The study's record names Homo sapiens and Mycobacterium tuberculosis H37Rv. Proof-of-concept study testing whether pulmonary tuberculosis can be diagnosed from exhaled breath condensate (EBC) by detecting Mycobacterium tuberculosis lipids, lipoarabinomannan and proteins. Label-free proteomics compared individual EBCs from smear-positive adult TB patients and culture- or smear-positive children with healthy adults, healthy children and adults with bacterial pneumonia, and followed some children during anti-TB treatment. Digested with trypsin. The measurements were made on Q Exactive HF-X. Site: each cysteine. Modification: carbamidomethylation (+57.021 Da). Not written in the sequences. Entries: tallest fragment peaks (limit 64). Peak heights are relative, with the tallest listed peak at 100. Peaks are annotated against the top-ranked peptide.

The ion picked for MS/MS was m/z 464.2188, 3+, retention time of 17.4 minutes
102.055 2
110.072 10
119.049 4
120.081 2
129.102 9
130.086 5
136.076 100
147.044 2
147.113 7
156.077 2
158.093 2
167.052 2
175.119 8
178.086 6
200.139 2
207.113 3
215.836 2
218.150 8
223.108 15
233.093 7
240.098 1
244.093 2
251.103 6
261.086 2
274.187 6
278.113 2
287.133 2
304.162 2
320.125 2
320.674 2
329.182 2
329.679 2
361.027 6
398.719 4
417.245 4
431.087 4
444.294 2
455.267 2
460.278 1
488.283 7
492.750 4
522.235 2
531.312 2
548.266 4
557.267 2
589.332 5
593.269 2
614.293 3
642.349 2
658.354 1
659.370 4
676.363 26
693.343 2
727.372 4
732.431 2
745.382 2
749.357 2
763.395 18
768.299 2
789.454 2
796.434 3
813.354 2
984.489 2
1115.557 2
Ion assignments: {"147.113": "y1", "218.150": "y2", "460.278": "y4", "531.312": "y5", "659.370": "y6", "796.434": "y7", "398.719": "y7++", "984.489": "y9", "492.750": "y9++", "557.267": "y10++", "614.293": "y11++", "278.113": "b2", "129.102": "y1-H2O", "130.086": "y1-NH3", "200.139": "y2-H2O", "329.182": "y3-H2O", "642.349": "y6-NH3", "548.266": "y10-H2O++", "261.086": "b2-NH3", "244.093": "internal NE", "102.055": "immonium E", "110.072": "immonium H", "136.076": "immonium Y"}
Top hit: YNEGMHQAIEAK (confidence 99%)
Modifications: none
Elemental formula: C59H91N17O20S
Theoretical neutral mass: 1389.6347 Da
Error: -0.1 ppm
Matched intensity: 51%
Bonds covered: 9 of 11
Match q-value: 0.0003
Protein match: Protein translocase subunit SecA 1 (secA1, P9WGP5)
Position in protein: 330-341
Organism: Mycobacterium tuberculosis
Observed mass: 1389.635 Da
Residues the ladder does not order: G4-M5, I9-E10
Likely interfering peptide: YSSTALER/2 at m/z 463.73, with y1 175.119, b2 251.103, y2 304.162, y3 417.245, y4 488.283, y5 589.332, y6 676.363, y7 763.395